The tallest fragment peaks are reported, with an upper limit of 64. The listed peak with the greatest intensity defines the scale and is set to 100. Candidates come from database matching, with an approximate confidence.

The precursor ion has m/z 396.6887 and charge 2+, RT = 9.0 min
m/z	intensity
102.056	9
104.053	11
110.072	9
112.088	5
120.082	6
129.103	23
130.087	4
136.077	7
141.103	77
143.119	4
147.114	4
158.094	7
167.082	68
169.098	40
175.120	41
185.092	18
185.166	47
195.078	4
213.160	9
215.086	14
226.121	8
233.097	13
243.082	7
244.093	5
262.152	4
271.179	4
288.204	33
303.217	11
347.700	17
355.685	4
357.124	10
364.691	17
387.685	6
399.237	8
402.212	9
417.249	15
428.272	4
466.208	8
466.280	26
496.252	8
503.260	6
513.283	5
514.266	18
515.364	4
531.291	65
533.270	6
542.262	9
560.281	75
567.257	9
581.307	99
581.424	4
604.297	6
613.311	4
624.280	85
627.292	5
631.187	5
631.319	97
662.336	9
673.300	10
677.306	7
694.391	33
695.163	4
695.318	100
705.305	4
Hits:
#1 PAGTGM(+15.99)SR [0.99]
Mods: oxidation on M6
Formula: C30H53N11O12S
Monoisotopic mass: 791.3596 Da
Observed mass: 791.363 Da
Peak annotations:
- 175.120: y1 +R
- 262.152: y2 +S
- 466.208: y4 +GM(+15.99)
- 567.257: y5 +T
- 624.280: y6 +G
- 695.318: y7 +A
- 169.098: b2 +PA
- 226.121: b3 +G
- 158.094: y1-NH3
- 402.212: y4-CH4SO
- 503.260: y5-CH4SO
- 560.281: y6-CH4SO
- 631.319: y7-CH4SO
- 677.306: y7-H2O
- 141.103: a2
- 364.691: parent-CH4SO++
- 387.685: parent-H2O++
- 104.053: imm(M)
- 112.088: imm(R-NH3)

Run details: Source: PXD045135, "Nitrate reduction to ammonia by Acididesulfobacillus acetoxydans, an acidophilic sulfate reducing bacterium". In terms of species, the sample is from Acididesulfobacillus acetoxydans. Recorded for this sample: strain: DSM 29876; material: cells; medium: anoxic basal medium with glycerol and yeast extract; time: mid-exponential phase; treatment: sulfate as electron acceptor (20 mM sulfate). Cleaved with trypsin. Spectra were acquired by HCD fragmentation; the instrument was Orbitrap Exploris 480.